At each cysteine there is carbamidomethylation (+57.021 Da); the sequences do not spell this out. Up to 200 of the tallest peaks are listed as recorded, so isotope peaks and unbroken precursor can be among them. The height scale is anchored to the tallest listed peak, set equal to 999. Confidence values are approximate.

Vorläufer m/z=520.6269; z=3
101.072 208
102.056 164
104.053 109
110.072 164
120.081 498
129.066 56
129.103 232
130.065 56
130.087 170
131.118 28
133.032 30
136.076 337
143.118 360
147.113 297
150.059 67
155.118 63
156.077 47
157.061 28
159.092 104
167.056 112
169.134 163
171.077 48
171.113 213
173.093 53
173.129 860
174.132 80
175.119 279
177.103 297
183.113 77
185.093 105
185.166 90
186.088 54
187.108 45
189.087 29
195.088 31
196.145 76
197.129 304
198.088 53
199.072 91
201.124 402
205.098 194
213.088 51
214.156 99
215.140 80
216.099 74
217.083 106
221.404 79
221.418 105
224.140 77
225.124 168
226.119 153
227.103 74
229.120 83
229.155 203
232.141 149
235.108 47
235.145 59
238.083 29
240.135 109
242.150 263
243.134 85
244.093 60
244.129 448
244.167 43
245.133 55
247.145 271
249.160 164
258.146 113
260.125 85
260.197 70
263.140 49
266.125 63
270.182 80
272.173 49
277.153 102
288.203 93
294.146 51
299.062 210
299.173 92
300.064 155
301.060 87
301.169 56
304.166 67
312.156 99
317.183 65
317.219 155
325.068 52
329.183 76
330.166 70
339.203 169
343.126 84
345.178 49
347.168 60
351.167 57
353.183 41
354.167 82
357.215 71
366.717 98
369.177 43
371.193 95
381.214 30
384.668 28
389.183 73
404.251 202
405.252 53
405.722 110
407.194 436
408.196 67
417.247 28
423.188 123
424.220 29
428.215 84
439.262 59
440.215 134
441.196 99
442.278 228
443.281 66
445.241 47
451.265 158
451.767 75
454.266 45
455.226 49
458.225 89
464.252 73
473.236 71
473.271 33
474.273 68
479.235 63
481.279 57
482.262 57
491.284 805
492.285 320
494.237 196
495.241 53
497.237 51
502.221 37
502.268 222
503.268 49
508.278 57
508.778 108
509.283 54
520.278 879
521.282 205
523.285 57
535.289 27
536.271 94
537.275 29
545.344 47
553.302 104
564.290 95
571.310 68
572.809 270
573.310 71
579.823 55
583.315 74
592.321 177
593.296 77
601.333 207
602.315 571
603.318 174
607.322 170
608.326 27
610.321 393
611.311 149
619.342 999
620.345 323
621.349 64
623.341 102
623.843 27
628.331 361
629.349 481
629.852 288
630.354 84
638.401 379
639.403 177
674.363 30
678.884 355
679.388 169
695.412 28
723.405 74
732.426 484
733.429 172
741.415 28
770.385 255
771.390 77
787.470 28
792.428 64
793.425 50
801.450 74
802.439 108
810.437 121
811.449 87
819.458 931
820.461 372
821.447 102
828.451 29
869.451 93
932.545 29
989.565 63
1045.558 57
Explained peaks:
101.072  a1
102.056  imm. E
129.103  y1-H2O
130.087  y1-NH3
147.113  y1
214.156  a2
224.140  b2-H2O
225.124  b2-NH3
240.135  int SLG-H2O
242.150  b2
258.146  int SLG
260.197  y2
301.169  y6-H2O²⁺
312.156  int LES-H2O
317.219  y3
329.183  int SLQ
330.166  int LES
345.178  int SSGI
353.183  b3-H2O
354.167  b3-NH3
366.717  y7²⁺
371.193  b3
404.251  y4
405.252  y4+i
440.215  b4-H2O
441.196  b4-NH3
458.225  b4
473.271  y5-H2O
491.284  y5
492.285  y5+i
553.302  b5-H2O
571.310  b5
601.333  y6-H2O
602.315  y6-NH3
603.318  y6-NH3+i
610.321  b6-H2O
611.311  b6-NH3
619.342  y6
620.345  y6+i
621.349  y6+2i
628.331  b6
723.405  b7-H2O
732.426  y7
733.429  y7+i
741.415  b7
801.450  y8-H2O
802.439  y8-NH3
810.437  b8-H2O
819.458  y8
820.461  y8+i
828.451  b8
932.545  y9
989.565  y10
First choice: QLESLGISLQSSGIK
Est. probability: 99%
Formula: C67H118N18O24; Monoisotopic mass: 1558.8566 Da; Precursor error: +1.4 ppm; Protein match: Kinesin-like protein KIF13B (KIF13B, Q9NQT8); Taxon: Homo sapiens; Precursor neutral mass: 1558.859 Da
Looks chimeric with: DPTSLEEEIKEIR (3+), giving y1 175.119, b2 213.088, y2 288.203, y3 417.247, y4 545.344, y6 787.470, y8 1045.558

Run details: Organism: Homo sapiens. Proteins were digested with trypsin. MS/MS fragmentation: HCD.